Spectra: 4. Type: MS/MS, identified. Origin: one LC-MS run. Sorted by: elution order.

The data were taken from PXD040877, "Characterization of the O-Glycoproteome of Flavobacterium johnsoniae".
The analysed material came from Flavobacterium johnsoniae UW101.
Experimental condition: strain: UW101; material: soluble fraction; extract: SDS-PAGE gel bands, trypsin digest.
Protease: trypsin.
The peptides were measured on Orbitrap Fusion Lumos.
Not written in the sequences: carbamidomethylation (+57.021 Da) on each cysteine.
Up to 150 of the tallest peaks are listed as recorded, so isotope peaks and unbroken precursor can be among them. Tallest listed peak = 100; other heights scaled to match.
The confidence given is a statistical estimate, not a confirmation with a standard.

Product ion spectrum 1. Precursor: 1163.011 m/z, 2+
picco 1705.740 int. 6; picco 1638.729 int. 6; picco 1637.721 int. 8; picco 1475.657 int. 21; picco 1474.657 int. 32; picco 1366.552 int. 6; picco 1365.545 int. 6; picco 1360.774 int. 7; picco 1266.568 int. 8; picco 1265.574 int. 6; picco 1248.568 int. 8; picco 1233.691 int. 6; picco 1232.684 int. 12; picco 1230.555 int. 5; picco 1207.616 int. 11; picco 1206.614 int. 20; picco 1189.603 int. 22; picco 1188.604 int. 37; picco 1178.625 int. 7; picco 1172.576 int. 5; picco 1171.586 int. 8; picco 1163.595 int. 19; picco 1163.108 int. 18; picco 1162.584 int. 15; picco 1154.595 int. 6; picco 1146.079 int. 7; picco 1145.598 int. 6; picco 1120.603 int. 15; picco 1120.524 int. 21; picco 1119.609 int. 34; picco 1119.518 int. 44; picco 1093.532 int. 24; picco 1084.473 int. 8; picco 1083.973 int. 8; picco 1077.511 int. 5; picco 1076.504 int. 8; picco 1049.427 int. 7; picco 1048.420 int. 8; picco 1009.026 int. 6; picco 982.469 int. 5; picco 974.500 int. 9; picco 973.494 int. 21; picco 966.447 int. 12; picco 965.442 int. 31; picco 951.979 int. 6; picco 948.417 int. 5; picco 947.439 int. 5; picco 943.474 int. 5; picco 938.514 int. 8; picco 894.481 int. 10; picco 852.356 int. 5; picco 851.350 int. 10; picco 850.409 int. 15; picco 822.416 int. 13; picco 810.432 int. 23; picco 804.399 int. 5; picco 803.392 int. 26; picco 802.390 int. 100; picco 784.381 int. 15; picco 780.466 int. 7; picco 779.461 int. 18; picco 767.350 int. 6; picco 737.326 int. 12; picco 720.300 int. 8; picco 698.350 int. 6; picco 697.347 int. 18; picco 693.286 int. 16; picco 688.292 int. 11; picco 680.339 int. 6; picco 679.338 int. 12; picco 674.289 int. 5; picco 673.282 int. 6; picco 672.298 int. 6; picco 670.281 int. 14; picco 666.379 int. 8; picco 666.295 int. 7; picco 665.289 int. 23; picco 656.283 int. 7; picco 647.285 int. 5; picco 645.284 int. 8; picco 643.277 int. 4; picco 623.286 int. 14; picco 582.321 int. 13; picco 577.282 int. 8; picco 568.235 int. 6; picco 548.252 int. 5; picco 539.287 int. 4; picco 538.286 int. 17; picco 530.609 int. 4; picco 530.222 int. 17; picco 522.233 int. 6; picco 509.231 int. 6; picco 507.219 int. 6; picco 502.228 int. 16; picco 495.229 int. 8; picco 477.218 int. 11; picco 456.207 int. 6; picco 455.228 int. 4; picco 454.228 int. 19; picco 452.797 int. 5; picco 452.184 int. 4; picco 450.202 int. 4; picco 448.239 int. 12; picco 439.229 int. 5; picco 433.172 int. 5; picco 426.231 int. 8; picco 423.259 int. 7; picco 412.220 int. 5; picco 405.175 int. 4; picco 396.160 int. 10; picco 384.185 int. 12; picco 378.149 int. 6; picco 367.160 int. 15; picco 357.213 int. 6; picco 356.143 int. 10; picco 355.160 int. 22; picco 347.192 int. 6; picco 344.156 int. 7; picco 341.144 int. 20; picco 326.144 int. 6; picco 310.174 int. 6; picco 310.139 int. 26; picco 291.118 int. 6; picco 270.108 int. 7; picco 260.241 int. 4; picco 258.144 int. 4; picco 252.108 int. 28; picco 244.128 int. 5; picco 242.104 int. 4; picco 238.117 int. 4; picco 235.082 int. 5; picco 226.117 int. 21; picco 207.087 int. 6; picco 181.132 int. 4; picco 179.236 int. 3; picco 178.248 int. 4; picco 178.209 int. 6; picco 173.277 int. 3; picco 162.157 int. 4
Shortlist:
- TGPPDGYYPEEPGYPQETAEK (99%)
Ion assignments:
* 238.12 = b3-H2O
* 258.14 = y2-H2O
* 270.11 = internal PDG
* 310.14 = internal PPD
* 347.19 = y3
* 355.16 = internal PQE
* 356.14 = internal PEE
* 367.16 = internal GPPD
* 433.17 = internal PDGY
* 448.24 = y4
* 450.20 = b5-H2O
* 456.21 = internal PQET
* 507.22 = b6-H2O
* 530.22 = internal PPDGY
* 577.28 = y5
* 656.28 = internal PQETAE
* 670.28 = b7-H2O
* 672.30 = internal PGYPQE
* 673.28 = internal PEEPGY
* 674.29 = internal PEEPGY+i
* 688.29 = b7
* 693.29 = internal PPDGYY
* 784.38 = y7-H2O
* 802.39 = y7
* 803.39 = y7+i
* 804.40 = y7+2i
* 851.35 = b8
* 852.36 = b8+i
* 947.44 = y8-H2O
* 948.42 = b9
* 965.44 = y8
* 966.45 = y8+i
* 1083.97 = y19^2
* 1084.47 = y19^2+i
* 1119.52 = y10
* 1120.52 = y10+i
* 1230.56 = y11-H2O
* 1248.57 = y11
* 1474.66 = y13
* 1475.66 = y13+i
* 1637.72 = y14
* 1638.73 = y14+i

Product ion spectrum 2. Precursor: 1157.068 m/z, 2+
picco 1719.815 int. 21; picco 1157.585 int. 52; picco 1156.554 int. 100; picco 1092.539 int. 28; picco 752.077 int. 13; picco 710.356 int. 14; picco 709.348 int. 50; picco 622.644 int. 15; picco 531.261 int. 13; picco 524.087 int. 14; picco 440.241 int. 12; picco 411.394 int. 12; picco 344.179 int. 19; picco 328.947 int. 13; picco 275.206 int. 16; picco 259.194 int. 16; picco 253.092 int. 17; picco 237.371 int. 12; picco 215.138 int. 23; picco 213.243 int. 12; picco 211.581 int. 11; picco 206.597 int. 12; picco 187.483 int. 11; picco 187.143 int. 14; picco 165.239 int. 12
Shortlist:
- TLELHDIDVDTAESGEEALKK (90%)
Ion assignments:
* 187.14 = a2
* 215.14 = b2
* 275.21 = y2
* 344.18 = b3
* 709.35 = b6
* 710.36 = b6+i
* 1719.82 = y16

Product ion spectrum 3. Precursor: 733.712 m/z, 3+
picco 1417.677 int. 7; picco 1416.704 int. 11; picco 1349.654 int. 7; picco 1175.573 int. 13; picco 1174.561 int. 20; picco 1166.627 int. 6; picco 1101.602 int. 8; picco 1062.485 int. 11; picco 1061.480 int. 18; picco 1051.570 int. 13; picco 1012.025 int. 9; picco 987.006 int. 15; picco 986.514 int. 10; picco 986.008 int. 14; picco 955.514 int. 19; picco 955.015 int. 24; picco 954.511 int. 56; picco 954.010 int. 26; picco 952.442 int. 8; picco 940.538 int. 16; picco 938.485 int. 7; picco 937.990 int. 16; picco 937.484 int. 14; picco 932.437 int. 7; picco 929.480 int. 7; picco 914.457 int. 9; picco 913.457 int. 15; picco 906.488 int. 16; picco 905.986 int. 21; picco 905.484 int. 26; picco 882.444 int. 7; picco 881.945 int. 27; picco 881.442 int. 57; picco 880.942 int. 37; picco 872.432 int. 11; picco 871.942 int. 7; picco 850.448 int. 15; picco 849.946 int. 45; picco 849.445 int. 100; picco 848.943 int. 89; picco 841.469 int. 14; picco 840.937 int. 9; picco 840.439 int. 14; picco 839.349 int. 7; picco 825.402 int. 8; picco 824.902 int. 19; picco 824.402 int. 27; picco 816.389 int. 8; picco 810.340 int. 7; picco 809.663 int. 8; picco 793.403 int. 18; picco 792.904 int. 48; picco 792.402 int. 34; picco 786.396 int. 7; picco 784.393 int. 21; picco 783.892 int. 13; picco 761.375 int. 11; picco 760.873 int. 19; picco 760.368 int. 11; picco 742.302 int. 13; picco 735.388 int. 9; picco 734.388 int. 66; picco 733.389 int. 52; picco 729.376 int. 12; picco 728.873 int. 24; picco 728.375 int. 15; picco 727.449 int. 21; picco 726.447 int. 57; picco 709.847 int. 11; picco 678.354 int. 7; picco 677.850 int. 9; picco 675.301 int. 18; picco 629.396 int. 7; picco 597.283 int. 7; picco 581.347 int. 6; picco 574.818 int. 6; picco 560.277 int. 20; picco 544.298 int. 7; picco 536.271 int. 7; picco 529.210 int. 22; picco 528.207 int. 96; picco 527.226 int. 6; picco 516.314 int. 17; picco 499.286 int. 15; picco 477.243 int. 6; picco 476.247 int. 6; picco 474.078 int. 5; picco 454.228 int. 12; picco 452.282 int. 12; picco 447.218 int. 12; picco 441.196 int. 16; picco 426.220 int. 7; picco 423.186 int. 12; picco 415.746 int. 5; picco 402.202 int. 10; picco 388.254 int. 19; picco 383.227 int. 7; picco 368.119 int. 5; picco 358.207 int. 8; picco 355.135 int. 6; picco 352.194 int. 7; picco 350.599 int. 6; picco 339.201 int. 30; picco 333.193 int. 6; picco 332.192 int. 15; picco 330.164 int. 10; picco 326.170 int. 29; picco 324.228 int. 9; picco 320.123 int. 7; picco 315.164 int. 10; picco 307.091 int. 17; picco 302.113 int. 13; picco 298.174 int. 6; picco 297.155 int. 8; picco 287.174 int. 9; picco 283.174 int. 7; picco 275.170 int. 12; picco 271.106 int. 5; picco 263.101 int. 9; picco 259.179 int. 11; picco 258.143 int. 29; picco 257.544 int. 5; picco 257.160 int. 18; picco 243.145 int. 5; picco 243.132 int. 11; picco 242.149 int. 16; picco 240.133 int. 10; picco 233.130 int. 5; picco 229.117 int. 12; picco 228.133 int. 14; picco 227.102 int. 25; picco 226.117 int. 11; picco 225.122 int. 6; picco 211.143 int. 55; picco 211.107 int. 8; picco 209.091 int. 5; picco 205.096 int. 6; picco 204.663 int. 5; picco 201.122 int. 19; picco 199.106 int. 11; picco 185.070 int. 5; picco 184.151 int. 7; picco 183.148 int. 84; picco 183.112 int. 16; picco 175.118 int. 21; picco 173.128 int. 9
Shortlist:
- LDPIIQTGIRDGFISM[+15.9949]GHGR (90%)
Ion assignments:
* 175.12 = y1
* 201.12 = a2
* 211.11 = b2-H2O
* 229.12 = b2
* 298.17 = a3
* 326.17 = b3
* 426.22 = y4
* 677.85 = y13-CH4SO^2
* 678.35 = y13-CH4SO^2+i
* 709.85 = y13^2
* 728.38 = y14-CH4SO^2
* 728.87 = y14-CH4SO^2+i
* 729.38 = y14-CH4SO^2+2i
* 760.37 = y14^2
* 760.87 = y14^2+i
* 761.38 = y14^2+2i
* 792.40 = y15-CH4SO^2
* 792.90 = y15-CH4SO^2+i
* 793.40 = y15-CH4SO^2+2i
* 824.40 = y15^2
* 824.90 = y15^2+i
* 825.40 = y15^2+2i
* 848.94 = y16-CH4SO^2
* 849.45 = y16-CH4SO^2+i
* 849.95 = y16-CH4SO^2+2i
* 850.45 = y16-CH4SO^2+3i
* 871.94 = y16-H2O^2
* 872.43 = y16-NH3^2
* 880.94 = y16^2
* 881.44 = y16^2+i
* 881.95 = y16^2+2i
* 882.44 = y16^2+3i
* 905.48 = y17-CH4SO^2
* 905.99 = y17-CH4SO^2+i
* 906.49 = y17-CH4SO^2+2i
* 913.46 = y9-CH4SO
* 914.46 = y9-CH4SO+i
* 937.48 = y17^2
* 937.99 = y17^2+i
* 938.49 = y17^2+2i
* 954.01 = y18-CH4SO^2
* 954.51 = y18-CH4SO^2+i
* 955.02 = y18-CH4SO^2+2i
* 955.51 = y18-CH4SO^2+3i
* 986.01 = y18^2
* 986.51 = y18^2+i

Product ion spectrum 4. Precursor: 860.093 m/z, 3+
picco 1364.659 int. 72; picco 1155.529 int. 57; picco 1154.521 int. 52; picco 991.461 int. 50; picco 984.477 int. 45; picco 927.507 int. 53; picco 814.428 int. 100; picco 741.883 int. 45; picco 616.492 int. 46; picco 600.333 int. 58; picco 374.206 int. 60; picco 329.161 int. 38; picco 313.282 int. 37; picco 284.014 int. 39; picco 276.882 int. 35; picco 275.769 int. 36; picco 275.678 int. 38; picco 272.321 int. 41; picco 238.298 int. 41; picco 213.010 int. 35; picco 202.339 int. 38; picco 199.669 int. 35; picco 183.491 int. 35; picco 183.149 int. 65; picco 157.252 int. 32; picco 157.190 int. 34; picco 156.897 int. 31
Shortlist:
- KVTDGVVDLESAPIYLSAEEEEGK (90%)
Ion assignments:
* 374.21 = internal PIY
* 600.33 = b6
* 814.43 = b8
* 927.51 = b9
* 991.46 = y9
* 1154.52 = y10
* 1155.53 = y10+i
* 1364.66 = y12